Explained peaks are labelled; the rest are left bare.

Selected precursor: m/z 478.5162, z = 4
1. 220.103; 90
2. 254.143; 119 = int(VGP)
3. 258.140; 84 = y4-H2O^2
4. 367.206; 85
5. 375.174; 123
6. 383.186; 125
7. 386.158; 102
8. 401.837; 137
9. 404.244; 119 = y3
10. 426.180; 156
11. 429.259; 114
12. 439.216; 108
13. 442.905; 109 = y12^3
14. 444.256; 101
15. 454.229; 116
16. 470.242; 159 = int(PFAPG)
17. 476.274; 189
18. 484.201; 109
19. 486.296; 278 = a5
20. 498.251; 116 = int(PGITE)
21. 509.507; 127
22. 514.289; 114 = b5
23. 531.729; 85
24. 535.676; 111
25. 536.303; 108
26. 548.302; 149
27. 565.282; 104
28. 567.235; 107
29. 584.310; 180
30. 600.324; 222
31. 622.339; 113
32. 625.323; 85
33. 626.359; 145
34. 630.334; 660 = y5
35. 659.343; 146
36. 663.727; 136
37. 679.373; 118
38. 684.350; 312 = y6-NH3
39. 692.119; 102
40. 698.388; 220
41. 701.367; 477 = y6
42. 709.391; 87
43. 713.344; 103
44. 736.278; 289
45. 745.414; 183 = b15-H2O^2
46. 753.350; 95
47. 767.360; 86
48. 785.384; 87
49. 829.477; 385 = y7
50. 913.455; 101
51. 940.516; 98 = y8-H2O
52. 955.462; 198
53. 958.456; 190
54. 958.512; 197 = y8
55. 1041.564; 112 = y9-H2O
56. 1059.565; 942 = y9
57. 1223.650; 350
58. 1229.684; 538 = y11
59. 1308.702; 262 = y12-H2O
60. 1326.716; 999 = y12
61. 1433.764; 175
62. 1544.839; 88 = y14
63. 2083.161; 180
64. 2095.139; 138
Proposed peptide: LVGPFAPGITEKAPEEKK
Estimated probability: 99%
Lower-ranked matches: nothing close
PTMs: none | Chemical formula: C88H143N21O26 | Calculated monoisotopic mass: 1910.0513 Da | Mass error: -8.2 ppm | Matched intensity: 52% | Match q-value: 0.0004 | Source protein: Perilipin-3 (PLIN3, O60664) | Protein positions: 417-434 | Residues the ladder does not order: L1-P4, G8-I9, P14-E15, E16-K18

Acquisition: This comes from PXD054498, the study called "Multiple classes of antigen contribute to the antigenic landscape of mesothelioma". Sampled organism(s): Homo sapiens. Recorded for this sample: material: pleural effusion cells; clinical group: epithelioid malignant pleural mesothelioma; extract: HLA class I peptides (W6/32 immunoprecipitation). There was no protease digestion in this experiment. Instrument used: Bruker Daltonics timsTOF series.